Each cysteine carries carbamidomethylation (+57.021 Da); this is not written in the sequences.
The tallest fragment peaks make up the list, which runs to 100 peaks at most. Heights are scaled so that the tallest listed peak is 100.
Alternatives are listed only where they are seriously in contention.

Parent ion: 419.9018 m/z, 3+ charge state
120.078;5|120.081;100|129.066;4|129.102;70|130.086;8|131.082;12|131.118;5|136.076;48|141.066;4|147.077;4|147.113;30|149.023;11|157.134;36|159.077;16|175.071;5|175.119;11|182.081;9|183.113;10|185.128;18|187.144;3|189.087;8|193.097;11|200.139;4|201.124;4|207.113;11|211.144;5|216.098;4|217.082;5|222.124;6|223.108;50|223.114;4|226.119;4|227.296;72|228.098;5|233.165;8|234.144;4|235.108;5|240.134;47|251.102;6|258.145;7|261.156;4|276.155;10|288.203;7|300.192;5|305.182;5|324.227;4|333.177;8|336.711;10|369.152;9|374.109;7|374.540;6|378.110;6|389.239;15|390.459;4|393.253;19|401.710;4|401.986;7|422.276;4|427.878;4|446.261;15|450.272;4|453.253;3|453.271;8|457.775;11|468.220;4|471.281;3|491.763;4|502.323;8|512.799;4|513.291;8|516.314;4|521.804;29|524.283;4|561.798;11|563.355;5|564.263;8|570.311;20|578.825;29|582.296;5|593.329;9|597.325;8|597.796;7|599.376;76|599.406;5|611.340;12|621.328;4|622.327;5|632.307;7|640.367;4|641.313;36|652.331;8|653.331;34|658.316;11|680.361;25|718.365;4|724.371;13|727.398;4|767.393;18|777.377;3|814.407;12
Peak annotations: y1 +R = 175.119 | y4 +EIV = 516.314 | y5++ +R = 336.711 | y6++ +I = 393.253 | y7++ +E = 457.775 | y8++ +Q = 521.804 | y9++ +N = 578.825 | b2 +TN = 216.098 | y8-H2O++ = 512.799 | y8-NH3++ = 513.291 | y9-NH3++ = 570.311 | b6-H2O = 724.371
Ranked matches: {"TNQEIREIVR": "fairly high, 90%"}
Modifications: none | Elemental formula: C52H92N18O18 | Calculated monoisotopic mass: 1256.6837 Da | Mass error: -0.1 ppm | Explained intensity: 12% | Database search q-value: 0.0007 | Species: Homo sapiens | Observed mass: 1256.684 Da | Residues the ladder does not order: E7-V9
Probably mixed in: ASSFLGEK (2+, m/z 419.72): y1 = 147.113 | b2 = 159.077 | y2 = 276.155 | y3 = 333.177 | y4 = 446.261 | y5 = 593.329 | y6 = 680.361 | y7 = 767.393

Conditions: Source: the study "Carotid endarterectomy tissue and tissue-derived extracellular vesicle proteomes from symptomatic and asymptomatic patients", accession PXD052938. The sample under study is from Homo sapiens. Proteins were proteolysed with trypsin. Instrument: Orbitrap Exploris 480 (fragmentation by HCD).